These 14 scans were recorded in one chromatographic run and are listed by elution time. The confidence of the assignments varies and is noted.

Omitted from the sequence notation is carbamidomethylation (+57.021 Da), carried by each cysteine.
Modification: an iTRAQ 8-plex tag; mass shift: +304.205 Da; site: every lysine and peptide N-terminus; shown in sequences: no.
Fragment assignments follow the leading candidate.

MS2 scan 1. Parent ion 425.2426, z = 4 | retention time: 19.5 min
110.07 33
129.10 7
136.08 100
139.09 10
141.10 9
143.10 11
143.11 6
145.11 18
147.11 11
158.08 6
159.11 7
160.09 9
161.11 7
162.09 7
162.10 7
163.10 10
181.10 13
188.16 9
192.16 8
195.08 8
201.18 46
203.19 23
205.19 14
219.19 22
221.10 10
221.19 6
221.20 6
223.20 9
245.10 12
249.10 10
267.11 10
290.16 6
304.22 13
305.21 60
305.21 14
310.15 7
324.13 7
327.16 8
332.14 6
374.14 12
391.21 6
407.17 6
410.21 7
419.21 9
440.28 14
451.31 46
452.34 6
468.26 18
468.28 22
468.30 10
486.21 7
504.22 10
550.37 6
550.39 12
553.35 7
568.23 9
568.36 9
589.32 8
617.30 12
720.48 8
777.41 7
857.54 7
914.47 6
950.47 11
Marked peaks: 451.31 (y1 +K) | 550.39 (y2 +V) | 720.48 (y4 +GI) | 857.54 (y5 +H) | 468.28 (b1 +Y) | 440.28 (a1) | 324.13 (internal-EHG) | 110.07 (imm(H)) | 136.08 (imm(Y)) | 305.21 (tag ion)
Top candidate: YPM(+15.99)EHGIVK
Confidence in the match: 99%

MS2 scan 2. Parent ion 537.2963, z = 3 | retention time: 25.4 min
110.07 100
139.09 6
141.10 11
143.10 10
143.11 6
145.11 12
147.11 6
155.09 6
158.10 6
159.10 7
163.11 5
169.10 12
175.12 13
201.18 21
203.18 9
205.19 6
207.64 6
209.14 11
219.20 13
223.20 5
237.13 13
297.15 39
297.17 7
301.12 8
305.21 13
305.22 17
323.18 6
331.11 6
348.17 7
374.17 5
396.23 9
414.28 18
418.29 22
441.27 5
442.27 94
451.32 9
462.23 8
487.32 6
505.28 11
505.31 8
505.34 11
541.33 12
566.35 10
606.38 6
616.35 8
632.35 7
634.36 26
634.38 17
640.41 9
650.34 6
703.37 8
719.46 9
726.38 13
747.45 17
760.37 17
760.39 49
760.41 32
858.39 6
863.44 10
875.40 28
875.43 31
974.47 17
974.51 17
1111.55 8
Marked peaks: 451.32 (y1 +K) | 566.35 (y2 +D) | 726.38 (y3 +C) | 863.44 (y4 +H) | 418.29 (b1 +L) | 505.34 (b2 +S) | 634.38 (b3 +E) | 747.45 (b4 +L) | 487.32 (b2-H2O) | 606.38 (a3) | 110.07 (imm(H)) | 305.22 (tag ion)
Top candidate: LSELHCDK
Confidence in the match: 99%

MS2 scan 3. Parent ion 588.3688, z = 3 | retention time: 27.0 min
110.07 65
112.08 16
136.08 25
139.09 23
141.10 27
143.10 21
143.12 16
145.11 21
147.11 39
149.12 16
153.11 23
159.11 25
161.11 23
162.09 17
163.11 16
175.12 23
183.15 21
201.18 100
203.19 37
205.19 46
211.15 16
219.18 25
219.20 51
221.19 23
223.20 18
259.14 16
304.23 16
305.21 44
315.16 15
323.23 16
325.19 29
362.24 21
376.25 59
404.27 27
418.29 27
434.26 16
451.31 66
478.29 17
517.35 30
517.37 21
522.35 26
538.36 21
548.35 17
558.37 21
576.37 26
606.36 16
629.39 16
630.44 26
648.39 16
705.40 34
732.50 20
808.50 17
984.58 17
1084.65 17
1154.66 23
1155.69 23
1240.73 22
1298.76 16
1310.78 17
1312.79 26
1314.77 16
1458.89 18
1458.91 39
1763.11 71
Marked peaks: 451.31 (y1 +K) | 522.35 (y2 +A) | 732.50 (y4 +PI) | 376.25 (b1 +A) | 576.37 (b3 +VT) | 705.40 (b4 +E) | 1312.79 (b10) | 648.39 (b10-NH3(2+)) | 305.21 (tag ion)
Top candidate: AVTELGRPIAK
Confidence in the match: 70%
Other contenders: something unlisted, 30%

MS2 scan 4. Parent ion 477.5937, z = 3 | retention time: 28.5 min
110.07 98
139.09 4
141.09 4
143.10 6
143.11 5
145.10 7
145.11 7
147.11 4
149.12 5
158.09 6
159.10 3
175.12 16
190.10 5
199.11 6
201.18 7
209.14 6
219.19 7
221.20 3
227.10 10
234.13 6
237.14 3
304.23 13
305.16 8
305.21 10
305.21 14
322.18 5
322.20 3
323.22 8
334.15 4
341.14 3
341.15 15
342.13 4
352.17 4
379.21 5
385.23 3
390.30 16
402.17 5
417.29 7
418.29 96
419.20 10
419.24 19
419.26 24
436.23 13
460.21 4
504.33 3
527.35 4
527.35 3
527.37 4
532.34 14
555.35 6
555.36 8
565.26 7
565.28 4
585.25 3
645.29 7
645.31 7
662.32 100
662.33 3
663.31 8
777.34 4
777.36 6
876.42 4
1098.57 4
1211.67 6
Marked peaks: 175.12 (y1 +R) | 322.18 (y2 +F) | 436.23 (y3 +N) | 565.28 (y4 +E) | 662.32 (y5 +P) | 777.36 (y6 +D) | 876.42 (y7 +V) | 418.29 (b1 +L) | 555.36 (b2 +H) | 385.23 (b4(2+) +VD) | 158.09 (y1-NH3) | 305.16 (y2-NH3) | 419.20 (y3-NH3) | 390.30 (a1) | 527.35 (a2) | 199.11 (internal-PE-CO) | 227.10 (internal-PE) | 342.13 (internal-DPE) | 110.07 (imm(H)) | 305.21 (tag ion)
Top candidate: LHVDPENFR
Confidence in the match: 99%

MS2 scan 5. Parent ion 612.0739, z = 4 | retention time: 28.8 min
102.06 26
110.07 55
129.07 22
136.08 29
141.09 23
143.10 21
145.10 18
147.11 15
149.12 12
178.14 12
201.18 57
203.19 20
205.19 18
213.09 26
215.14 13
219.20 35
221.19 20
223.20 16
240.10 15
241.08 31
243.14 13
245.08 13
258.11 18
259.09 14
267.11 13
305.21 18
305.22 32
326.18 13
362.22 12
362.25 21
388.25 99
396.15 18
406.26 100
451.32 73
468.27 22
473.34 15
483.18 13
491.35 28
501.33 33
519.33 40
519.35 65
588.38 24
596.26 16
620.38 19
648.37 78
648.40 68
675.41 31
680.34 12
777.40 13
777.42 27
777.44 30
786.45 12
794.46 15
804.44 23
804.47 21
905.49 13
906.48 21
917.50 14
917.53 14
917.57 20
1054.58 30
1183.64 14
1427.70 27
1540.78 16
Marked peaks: 451.32 (y1 +K) | 588.38 (y2 +H) | 675.41 (y3 +S) | 804.44 (y4 +E) | 917.53 (y5 +L) | 1054.58 (y6 +H) | 1183.64 (y7 +E) | 1427.70 (y9 +DE) | 1540.78 (y10 +L) | 406.26 (b1 +T) | 519.35 (b2 +I) | 648.40 (b3 +E) | 777.44 (b4 +E) | 905.49 (b5 +Q) | 786.45 (y4-H2O) | 501.33 (b2-H2O) | 491.35 (a2) | 620.38 (a3) | 396.15 (internal-EEH) | 110.07 (imm(H))
Top candidate: TIEEQLDEEHLESHK
Confidence in the match: 99%

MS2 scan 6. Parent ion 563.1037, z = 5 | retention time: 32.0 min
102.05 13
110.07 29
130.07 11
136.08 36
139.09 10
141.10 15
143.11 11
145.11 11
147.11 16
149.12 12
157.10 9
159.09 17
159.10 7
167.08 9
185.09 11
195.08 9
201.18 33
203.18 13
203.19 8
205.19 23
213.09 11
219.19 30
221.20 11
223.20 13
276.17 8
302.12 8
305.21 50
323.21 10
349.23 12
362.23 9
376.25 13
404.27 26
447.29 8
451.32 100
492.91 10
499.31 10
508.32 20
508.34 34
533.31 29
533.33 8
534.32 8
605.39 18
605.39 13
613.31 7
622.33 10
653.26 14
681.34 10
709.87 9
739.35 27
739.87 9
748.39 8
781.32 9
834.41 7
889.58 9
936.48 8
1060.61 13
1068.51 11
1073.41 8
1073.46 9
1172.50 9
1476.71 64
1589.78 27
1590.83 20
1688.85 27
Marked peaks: 451.32 (y1 +K) | 404.27 (b1 +V) | 533.33 (b2 +E) | 1068.51 (b6) | 681.34 (b8(2+) +RH) | 1476.71 (b9 +D) | 492.91 (b9(3+)) | 1589.78 (b10 +L) | 1688.85 (b11 +V) | 936.48 (b5-NH3) | 102.05 (imm(E)) | 110.07 (imm(H)) | 136.08 (imm(Y))
Top candidate: VEYQEDRHDLVISETELK
Confidence in the match: 80%
Other contenders: something unlisted, 20%

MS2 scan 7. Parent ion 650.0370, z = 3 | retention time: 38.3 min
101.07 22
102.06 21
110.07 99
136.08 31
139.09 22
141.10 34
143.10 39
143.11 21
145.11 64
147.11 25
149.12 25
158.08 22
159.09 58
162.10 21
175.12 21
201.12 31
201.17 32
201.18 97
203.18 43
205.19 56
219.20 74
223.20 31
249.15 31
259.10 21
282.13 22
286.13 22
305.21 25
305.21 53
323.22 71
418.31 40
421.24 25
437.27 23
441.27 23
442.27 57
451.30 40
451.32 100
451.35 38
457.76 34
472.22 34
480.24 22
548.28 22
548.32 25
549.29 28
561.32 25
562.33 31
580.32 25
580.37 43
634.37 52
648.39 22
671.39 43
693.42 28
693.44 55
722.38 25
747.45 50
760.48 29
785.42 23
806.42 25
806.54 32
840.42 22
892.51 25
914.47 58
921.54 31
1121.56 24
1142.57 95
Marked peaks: 451.32 (y1 +K) | 580.37 (y2 +E) | 693.44 (y3 +L) | 806.54 (y4 +I) | 442.27 (b1 +H) | 671.39 (b3 +TQ) | 914.47 (b5 +WG) | 1142.57 (b7 +ID) | 840.42 (b4-NH3) | 472.22 (internal-WGID) | 110.07 (imm(H)) | 305.21 (tag ion)
Top candidate: HTQWGIDILEK
Confidence in the match: 99%

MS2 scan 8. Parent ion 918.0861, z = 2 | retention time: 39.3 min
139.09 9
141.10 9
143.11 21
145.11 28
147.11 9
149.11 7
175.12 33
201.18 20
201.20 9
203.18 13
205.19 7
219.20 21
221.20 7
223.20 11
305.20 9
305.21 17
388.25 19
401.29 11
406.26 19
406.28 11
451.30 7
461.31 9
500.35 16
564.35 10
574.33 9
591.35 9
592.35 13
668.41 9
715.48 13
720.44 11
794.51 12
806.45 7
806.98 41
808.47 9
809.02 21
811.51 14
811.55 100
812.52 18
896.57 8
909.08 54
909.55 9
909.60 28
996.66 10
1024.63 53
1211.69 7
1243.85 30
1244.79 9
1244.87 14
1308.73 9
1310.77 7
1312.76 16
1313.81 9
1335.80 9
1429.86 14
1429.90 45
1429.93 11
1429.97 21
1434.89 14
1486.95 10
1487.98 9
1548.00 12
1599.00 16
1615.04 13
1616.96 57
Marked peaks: 175.12 (y1 +R) | 401.29 (y3 +IL) | 500.35 (y4 +V) | 811.55 (y7 +PTL) | 406.28 (y7(2+)) | 1243.85 (y8 +K) | 1429.93 (y9 +W) | 715.48 (y9(2+)) | 406.26 (b1 +T) | 592.35 (b2 +W) | 1024.63 (b3 +K) | 1335.80 (b6 +PTL) | 668.41 (b6(2+)) | 1434.89 (b7 +V) | 1548.00 (b8 +I) | 794.51 (y7-NH3) | 574.33 (b2-H2O) | 564.35 (a2) | 996.66 (a3) | 909.08 (precursor-H2O(2+)) | 909.60 (precursor-NH3(2+)) | 305.21 (tag ion)
Top candidate: TWKPTLVILR
Confidence in the match: 99%

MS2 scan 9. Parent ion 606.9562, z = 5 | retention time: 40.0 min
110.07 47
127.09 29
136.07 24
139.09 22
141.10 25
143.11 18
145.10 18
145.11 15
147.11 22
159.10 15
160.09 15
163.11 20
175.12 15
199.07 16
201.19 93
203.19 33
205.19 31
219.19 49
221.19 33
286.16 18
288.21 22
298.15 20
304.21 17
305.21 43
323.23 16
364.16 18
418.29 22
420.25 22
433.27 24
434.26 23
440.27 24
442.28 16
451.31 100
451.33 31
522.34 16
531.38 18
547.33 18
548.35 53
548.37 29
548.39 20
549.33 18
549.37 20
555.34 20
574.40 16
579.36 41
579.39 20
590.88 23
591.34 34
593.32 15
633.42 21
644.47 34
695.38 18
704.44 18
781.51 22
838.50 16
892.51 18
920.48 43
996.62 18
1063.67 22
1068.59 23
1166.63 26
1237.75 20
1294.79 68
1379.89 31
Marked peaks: 548.37 (y2 +PK) | 433.27 (b1 +Q) | 591.34 (b3 +GT) | 920.48 (b6 +LSE) | 1166.63 (b8 +FV) | 305.21 (tag ion)
Top candidate: QGTLSEFVVVSGNEVSLKPK
Confidence in the match: 30%
Other contenders: something unlisted, 70%

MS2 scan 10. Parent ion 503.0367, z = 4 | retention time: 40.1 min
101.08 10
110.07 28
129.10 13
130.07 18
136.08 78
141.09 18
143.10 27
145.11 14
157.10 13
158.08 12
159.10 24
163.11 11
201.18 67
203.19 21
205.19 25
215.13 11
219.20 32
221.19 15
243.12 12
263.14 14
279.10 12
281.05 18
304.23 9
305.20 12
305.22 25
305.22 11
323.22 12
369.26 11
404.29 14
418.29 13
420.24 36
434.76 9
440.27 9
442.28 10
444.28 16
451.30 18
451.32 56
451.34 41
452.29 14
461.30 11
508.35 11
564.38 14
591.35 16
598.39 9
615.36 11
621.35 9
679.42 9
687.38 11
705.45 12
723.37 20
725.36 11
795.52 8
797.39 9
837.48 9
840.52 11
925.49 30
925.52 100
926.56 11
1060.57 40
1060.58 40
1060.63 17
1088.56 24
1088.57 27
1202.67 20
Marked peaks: 451.32 (y1 +K) | 679.42 (y3 +DL) | 705.45 (b3 +RFP) | 434.76 (b4(2+) +Y) | 925.52 (b5 +G) | 1088.57 (b6 +Y) | 723.37 (b9(2+) +IED) | 591.35 (b2-NH3) | 136.08 (imm(Y))
Top candidate: RFPYGYIEDLK
Confidence in the match: 99%

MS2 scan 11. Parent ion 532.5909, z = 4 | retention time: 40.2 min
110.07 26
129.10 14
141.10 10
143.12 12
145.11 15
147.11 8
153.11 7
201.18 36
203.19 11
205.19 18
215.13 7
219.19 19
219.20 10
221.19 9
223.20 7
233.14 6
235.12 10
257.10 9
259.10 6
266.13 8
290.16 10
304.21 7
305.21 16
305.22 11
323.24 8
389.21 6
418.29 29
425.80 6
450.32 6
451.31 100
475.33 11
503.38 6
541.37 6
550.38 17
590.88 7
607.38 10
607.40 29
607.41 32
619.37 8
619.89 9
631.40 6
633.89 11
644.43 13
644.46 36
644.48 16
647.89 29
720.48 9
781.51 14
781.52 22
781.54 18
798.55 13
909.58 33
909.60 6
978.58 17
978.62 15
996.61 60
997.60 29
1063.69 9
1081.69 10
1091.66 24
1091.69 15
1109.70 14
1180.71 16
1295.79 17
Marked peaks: 451.31 (y1 +K) | 550.38 (y2 +V) | 607.41 (y3 +G) | 304.21 (y3(2+)) | 720.48 (y4 +I) | 418.29 (b1 +L) | 644.46 (b3 +LI) | 781.52 (b4 +H) | 909.58 (b5 +Q) | 996.61 (b6 +S) | 1109.70 (b7 +L) | 1180.71 (b8 +A) | 619.37 (b9(2+) +G) | 647.89 (b10(2+) +G) | 978.58 (b6-H2O) | 1091.69 (b7-H2O) | 503.38 (a2) | 1081.69 (a7) | 110.07 (imm(H))
Top candidate: LLIHQSLAGGIIGVK
Confidence in the match: 99%

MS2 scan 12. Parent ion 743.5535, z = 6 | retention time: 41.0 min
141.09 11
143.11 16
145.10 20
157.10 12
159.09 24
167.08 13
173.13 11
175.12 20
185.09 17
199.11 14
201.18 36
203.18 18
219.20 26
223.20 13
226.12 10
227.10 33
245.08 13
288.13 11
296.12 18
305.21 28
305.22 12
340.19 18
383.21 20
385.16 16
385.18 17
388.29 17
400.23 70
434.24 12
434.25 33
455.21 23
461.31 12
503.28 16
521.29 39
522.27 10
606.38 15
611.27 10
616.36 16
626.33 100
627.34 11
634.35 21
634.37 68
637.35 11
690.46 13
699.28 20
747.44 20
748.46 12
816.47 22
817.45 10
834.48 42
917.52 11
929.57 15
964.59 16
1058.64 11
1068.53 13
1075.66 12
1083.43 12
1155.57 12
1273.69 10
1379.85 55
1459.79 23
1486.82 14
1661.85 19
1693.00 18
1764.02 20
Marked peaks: 175.12 (y1 +R) | 400.23 (y3 +PQ) | 626.33 (y5 +PE) | 1058.64 (y6 +K) | 637.35 (y8(2+) +SQ) | 1459.79 (y9 +W) | 1661.85 (y11 +SD) | 434.25 (b1 +E) | 521.29 (b2 +S) | 634.37 (b3 +L) | 747.44 (b4 +L) | 834.48 (b5 +S) | 1379.85 (b7 +LK) | 1693.00 (b10 +PSE) | 1764.02 (b11 +A) | 383.21 (y3-NH3) | 503.28 (b2-H2O) | 616.36 (b3-H2O) | 816.47 (b5-H2O) | 929.57 (b6-H2O) | 606.38 (a3) | 157.10 (internal-PS-CO) | 167.08 (internal-PS-H2O) | 185.09 (internal-PS) | 226.12 (internal-PQ) | 227.10 (internal-PE) | 245.08 (internal-DE) | 455.21 (internal-PELD) | 699.28 (internal-PELDED) | 159.09 (imm(W))
Top candidate: ESLLSLKPSEAPELDEDEGFSDWSQKPEPQR
Confidence in the match: 99%

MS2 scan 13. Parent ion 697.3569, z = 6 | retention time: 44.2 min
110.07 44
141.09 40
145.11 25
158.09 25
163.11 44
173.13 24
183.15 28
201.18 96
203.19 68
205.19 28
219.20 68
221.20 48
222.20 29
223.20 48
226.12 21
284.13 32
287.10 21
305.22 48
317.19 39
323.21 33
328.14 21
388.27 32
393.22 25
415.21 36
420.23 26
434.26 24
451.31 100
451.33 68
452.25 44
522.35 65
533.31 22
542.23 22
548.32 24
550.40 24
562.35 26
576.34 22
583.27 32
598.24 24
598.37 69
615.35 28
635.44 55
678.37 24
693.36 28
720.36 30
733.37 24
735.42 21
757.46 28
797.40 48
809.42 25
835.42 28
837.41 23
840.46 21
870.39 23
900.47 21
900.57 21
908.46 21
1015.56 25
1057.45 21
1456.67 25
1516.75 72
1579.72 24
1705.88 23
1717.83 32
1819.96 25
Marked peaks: 451.33 (y1 +K) | 522.35 (y2 +A) | 635.44 (y3 +I) | 900.57 (y5 +HQ) | 452.25 (b1 +M(+15.99)) | 615.35 (b5(2+)) | 1516.75 (b8 +DGD) | 908.46 (b11(2+) +VTV) | 110.07 (imm(H))
Top candidate: M(+15.99)MVDKDGDVTVTNDGATILSMMDVDHQIAK
Confidence in the match: 85%
Other contenders: something unlisted, 15%

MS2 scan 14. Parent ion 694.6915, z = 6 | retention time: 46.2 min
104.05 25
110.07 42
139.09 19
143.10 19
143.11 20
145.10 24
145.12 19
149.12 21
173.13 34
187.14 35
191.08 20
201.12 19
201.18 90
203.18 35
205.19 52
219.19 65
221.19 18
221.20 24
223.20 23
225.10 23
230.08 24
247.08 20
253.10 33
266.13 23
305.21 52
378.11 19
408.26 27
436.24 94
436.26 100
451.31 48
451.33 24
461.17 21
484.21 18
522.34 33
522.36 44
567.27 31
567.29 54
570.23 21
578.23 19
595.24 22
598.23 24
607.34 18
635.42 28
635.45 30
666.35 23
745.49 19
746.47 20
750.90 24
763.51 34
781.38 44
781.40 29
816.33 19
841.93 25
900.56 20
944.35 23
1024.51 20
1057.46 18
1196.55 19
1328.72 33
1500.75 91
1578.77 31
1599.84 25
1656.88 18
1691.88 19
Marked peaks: 451.31 (y1 +K) | 522.36 (y2 +A) | 763.51 (y4 +QI) | 900.56 (y5 +H) | 1578.77 (y11) | 1691.88 (y12 +L) | 436.26 (b1 +M) | 567.29 (b2 +M) | 781.38 (b4 +VD) | 607.34 (b5(2+) +K) | 1328.72 (b6 +D) | 1500.75 (b8 +GD) | 1599.84 (b9 +V) | 745.49 (y4-H2O) | 746.47 (y4-NH3) | 841.93 (b10-H2O(2+)) | 408.26 (a1) | 461.17 (internal-MDVD) | 104.05 (imm(M)) | 110.07 (imm(H)) | 305.21 (tag ion)
Top candidate: MMVDKDGDVTVTNDGATILSMMDVDHQIAK
Confidence in the match: 90%

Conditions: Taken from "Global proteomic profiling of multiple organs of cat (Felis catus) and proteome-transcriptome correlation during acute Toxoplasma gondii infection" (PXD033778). Taxon: Felis catus. Experimental condition: time: 7 days post-infection. The digesting enzyme was trypsin. The instrument used was TripleTOF 5600.